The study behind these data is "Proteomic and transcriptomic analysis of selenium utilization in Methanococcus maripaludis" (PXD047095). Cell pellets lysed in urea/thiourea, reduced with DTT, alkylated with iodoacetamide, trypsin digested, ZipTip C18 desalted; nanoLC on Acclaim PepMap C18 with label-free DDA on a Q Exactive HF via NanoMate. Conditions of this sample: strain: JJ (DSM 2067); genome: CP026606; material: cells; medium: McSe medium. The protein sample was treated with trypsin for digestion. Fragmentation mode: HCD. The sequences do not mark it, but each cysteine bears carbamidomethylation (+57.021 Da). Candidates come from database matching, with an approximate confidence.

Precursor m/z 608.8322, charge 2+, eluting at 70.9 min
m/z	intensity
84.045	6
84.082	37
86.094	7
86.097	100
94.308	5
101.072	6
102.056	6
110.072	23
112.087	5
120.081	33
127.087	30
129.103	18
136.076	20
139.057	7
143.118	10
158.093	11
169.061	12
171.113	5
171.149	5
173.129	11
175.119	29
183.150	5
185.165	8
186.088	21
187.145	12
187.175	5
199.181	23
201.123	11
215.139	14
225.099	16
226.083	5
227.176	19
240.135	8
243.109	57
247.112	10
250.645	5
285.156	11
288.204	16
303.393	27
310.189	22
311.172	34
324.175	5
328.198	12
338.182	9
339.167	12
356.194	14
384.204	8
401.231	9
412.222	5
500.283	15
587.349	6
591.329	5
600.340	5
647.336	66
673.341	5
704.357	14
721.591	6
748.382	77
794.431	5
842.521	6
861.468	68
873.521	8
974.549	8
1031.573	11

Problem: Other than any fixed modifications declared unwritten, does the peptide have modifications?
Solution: No, nothing to report.

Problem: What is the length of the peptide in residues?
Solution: 11 residues long.

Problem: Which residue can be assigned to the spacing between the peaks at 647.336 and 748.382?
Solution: Spacing 101.046 -> threonine (T), residue mass 101.048.

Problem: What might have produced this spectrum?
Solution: ANGLITPFRPM
Confidence: very strong, 99%

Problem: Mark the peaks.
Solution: imm L/I 86.097, imm R-NH3 112.087, imm F 120.081, internal-GL-CO 143.118, a2 158.093, b2-NH3 169.061, internal-GL 171.113, b2 186.088, internal-IT-CO 187.145, internal-LI-CO 199.181, internal-IT 215.139, b3-H2O 225.099, b3-NH3 226.083, internal-LI 227.176, b3 243.109, y2 247.112, internal-NGL 285.156, y5++ 324.175, a4 328.198, b4-H2O 338.182, b4-NH3 339.167, b4 356.194, internal-PFR 401.231, y5 647.336, y6 748.382, y7 861.468, y8 974.549, y9 1031.573